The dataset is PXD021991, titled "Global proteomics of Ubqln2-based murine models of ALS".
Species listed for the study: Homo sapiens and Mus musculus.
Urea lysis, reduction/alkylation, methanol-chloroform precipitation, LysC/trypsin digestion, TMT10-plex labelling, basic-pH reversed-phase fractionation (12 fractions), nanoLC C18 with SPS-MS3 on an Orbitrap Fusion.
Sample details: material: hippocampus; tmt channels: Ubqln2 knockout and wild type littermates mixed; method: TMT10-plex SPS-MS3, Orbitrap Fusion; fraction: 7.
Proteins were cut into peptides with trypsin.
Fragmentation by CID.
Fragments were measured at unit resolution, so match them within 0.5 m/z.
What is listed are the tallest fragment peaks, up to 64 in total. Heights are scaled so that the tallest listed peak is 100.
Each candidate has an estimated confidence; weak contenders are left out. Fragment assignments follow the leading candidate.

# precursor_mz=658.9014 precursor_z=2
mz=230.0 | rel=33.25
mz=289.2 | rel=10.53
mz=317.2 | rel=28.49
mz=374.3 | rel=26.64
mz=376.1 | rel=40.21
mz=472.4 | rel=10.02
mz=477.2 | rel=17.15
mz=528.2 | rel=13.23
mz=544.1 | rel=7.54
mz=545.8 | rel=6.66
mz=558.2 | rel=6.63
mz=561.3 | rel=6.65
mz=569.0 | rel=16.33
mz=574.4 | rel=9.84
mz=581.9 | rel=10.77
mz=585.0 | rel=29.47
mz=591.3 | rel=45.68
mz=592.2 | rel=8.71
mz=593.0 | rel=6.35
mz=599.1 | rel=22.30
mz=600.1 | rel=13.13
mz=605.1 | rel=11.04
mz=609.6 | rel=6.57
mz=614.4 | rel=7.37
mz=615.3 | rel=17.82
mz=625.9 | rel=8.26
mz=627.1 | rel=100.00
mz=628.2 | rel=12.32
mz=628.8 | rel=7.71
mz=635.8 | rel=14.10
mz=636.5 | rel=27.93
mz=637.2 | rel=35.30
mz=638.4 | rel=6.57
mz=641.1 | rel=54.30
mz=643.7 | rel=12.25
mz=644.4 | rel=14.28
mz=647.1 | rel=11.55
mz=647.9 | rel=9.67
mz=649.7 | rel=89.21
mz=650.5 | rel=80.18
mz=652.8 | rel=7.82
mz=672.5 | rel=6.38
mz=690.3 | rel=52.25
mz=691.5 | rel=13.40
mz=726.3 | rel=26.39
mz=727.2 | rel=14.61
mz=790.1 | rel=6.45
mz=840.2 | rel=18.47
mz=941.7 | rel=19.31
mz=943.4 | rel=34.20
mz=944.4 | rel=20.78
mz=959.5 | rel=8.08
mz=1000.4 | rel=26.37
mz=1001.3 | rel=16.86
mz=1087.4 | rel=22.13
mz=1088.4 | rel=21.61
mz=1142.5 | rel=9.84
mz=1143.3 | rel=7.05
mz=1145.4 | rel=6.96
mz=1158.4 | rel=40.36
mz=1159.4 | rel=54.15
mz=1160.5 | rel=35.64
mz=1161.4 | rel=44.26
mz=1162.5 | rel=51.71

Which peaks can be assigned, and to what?
376.1 y1 +K(+229.16), 477.2 y2 +T, 591.3 y3 +N, 690.3 y4 +V, 943.4 y7 +PGV, 472.4 y7²⁺, 1000.4 y8 +G, 317.2 b1 +(+229.16)-S, 374.3 b2 +G, 528.2 b4 +PG, 627.1 b5 +V, 726.3 b6 +V, 840.2 b7 +N, 289.2 a1, 649.7 p-H2O²⁺, 592.2 y3 iso1, 628.2 b5 iso1, 691.5 y4 iso1, 727.2 b6 iso1, 944.4 y7 iso1, 1001.3 y8 iso1

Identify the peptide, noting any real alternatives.
* (+229.16)-SGPGVVNTK(+229.16): 99%